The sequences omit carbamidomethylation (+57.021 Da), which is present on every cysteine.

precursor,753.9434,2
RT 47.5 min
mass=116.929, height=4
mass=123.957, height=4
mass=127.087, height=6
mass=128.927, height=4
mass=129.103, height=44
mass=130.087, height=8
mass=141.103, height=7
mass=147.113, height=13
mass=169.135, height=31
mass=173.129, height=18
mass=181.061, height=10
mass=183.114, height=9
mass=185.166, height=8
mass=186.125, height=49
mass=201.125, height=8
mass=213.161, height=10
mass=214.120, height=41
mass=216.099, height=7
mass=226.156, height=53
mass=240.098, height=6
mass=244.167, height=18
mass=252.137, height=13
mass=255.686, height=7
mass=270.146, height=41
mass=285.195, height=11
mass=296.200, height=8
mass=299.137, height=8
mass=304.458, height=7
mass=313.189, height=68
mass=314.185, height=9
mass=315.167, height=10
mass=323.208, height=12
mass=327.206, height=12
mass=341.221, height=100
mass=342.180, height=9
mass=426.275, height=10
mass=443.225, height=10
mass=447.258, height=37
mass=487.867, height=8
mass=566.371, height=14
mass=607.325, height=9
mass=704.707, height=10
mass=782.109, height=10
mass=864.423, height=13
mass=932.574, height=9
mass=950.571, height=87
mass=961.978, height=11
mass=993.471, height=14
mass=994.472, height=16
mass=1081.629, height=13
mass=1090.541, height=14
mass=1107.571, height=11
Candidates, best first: {"NVVLMPVSTPKPPK": 0.99}
Modifications: none; Matched intensity: 58%; Protein's organism: Homo sapiens; Neutral mass: 1505.872 Da
Peak annotations:
ion	m/z
y1+	147.113
y2+	244.167
y3+	341.221
y5+	566.371
y9+	950.571
b2+	214.120
b3+	313.189
b4+	426.275
y1-H2O+	129.103
y1-NH3+	130.087
y2-H2O+	226.156
y3-H2O+	323.208
a2+	186.125
a3+	285.195
int VL-CO	185.166
int VL	213.161
int TPK	327.206

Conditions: Sample source (organism): Homo sapiens. How were the ions fragmented? By HCD.